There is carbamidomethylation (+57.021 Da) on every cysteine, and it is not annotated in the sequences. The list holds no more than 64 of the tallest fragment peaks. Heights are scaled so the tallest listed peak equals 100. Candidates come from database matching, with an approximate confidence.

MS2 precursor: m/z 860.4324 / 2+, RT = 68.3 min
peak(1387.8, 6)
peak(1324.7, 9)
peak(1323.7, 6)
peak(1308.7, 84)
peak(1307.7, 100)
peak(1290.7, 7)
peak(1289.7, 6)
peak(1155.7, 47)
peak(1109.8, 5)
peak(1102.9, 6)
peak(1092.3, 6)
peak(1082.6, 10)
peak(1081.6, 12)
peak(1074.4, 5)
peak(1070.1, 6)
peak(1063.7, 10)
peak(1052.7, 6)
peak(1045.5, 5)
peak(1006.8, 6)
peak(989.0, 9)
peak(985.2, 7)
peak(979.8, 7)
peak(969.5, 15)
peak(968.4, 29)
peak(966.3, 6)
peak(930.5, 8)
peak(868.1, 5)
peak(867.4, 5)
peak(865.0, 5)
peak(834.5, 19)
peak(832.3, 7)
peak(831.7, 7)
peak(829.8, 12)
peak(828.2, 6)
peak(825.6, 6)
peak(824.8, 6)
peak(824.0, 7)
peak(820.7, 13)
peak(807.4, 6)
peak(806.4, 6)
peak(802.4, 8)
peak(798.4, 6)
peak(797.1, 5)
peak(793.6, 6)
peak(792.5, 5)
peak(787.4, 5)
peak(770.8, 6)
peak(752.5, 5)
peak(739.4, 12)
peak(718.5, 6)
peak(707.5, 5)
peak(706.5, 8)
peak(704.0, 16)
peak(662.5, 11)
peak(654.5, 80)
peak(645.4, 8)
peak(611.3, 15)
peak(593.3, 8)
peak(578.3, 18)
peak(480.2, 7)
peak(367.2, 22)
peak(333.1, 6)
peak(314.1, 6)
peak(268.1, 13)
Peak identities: 314.1 -> b3, 333.1 -> y3, 480.2 -> y4, 593.3 -> y5-H2O, 611.3 -> y5, 645.4 -> y11-H2O++, 654.5 -> y11++, 704.0 -> y12++, 739.4 -> y6, 752.5 -> b7, 867.4 -> y7, 968.4 -> y8, 969.5 -> y8 M+1, 1081.6 -> y9, 1289.7 -> y11-H2O, 1290.7 -> y11-NH3, 1307.7 -> y11, 1308.7 -> y11 M+1, 1387.8 -> b12
Candidates, best first:
* ALT[Formyl]VPELTQQMFDAK (prob. 0.45)
* [Formyl]-ALTVPELTQQMFDAK (prob. 0.40)

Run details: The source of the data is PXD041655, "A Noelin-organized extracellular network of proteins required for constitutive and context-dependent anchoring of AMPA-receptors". The study's record names Mus musculus and Rattus norvegicus. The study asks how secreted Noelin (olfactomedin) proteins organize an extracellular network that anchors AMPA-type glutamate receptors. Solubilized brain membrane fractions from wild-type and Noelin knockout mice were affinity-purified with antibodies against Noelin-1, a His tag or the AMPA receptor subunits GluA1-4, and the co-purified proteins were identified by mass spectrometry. Recorded for this sample: method: Orbitrap Elite, nanoLC-MS/MS, CID top-10, positive; genotype: wild type; treatment: affinity purification with anti-GluA1-4 antibody mix. Enzymatic digestion was performed using trypsin. Frag. method: CID. Fragment masses are of low resolution, good to about 0.5 m/z.